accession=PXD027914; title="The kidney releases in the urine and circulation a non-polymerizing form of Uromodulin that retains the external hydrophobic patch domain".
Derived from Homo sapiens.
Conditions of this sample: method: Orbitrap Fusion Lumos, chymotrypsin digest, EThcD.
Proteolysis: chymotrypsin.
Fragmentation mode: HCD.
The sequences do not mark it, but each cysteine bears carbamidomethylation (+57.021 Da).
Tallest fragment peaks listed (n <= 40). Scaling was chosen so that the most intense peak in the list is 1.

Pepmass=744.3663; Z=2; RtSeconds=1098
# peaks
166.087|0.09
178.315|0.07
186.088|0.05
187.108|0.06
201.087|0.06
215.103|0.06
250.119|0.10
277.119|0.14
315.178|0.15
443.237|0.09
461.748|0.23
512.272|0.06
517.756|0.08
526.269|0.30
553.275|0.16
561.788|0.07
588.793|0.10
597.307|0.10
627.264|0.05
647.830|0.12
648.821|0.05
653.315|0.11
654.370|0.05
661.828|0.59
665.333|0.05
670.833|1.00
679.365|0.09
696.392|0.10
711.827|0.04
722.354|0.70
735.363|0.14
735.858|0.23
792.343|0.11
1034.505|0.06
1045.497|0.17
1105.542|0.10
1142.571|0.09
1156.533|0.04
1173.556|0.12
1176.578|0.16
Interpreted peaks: y1 166.087; internal EA 201.087; y2-H2O 277.119; b3 315.178; b4 443.237; b8^2+ 461.748; b9-NH3^2+ 517.756; b9^2+ 526.269; b10-NH3^2+ 553.275; b10^2+ 561.788; b11-NH3^2+ 588.793; b11^2+ 597.307; internal PEEAAE 627.264; b12-NH3^2+ 653.315; b12^2+ 661.828; y11^2+ 665.333; b6-NH3 679.365; b6 696.392; parent-H2O^2+ 735.363; parent-NH3^2+ 735.858; y7 792.343; b9-NH3 1034.505; y9 1045.497; b10-NH3 1105.542; y10-NH3 1156.533; y10 1173.556; b11-NH3 1176.578
Best hit: TGRQPRPEEAAEF (firm)
Theoretical neutral mass: 1486.7165 Da
Mass error: +1.1 ppm
Share of listed intensity explained: 60%
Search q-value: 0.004
From protein: Glyoxylate reductase/hydroxypyruvate reductase (GRHPR, Q9UBQ7)
Protein positions: 183-195
Taxon: Homo sapiens
Measured neutral mass: 1486.718 Da
Residues the ladder does not order: T1-G2, P5-R6, P7-E8